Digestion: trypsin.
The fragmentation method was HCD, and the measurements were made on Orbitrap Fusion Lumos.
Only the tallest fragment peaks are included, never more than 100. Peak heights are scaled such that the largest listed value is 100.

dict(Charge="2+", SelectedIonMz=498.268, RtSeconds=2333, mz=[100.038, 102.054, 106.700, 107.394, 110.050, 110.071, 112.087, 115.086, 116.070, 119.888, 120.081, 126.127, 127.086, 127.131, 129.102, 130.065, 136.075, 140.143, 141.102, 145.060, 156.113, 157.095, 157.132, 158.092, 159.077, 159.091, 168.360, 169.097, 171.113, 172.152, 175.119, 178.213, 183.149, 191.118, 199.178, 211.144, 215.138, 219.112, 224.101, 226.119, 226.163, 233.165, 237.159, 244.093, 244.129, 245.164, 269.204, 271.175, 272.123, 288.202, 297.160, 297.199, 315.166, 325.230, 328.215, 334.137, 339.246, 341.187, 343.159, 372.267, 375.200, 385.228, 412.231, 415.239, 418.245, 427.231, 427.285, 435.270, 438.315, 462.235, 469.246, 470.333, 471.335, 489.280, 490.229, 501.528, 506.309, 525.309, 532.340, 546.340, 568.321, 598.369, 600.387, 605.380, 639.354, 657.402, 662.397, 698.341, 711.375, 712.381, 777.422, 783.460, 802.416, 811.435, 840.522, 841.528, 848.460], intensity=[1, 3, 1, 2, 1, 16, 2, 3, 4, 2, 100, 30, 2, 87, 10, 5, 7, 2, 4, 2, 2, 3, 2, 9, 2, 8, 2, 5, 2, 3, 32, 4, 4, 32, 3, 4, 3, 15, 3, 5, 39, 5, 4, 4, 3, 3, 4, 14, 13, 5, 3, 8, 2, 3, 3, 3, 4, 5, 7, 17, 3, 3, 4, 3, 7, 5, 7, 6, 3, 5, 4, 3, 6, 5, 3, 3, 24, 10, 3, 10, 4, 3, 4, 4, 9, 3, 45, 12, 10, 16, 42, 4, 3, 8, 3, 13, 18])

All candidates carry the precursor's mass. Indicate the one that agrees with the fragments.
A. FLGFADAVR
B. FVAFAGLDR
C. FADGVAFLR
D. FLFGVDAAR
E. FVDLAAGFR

It's C: FADGVAFLR.

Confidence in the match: 0.99
Fragment assignments:
R-NH3 immonium: 112.087
F immonium: 120.081
int GV-CO: 129.102
int GV: 157.095
y1-NH3+: 158.092
int VA: 171.113
y1+: 175.119
a2+: 191.118
b2+: 219.112
int ADG: 244.093
y2-NH3+: 271.175
int DGV: 272.123
y2+: 288.202
b3+: 334.137
int ADGV: 343.159
int GVAF: 375.200
y3-NH3+: 418.245
y3+: 435.270
a5+: 462.235
y4-NH3+: 489.280
b5+: 490.229
y4+: 506.309
y5+: 605.380
y6+: 662.397
y7+: 777.422
y8+: 848.460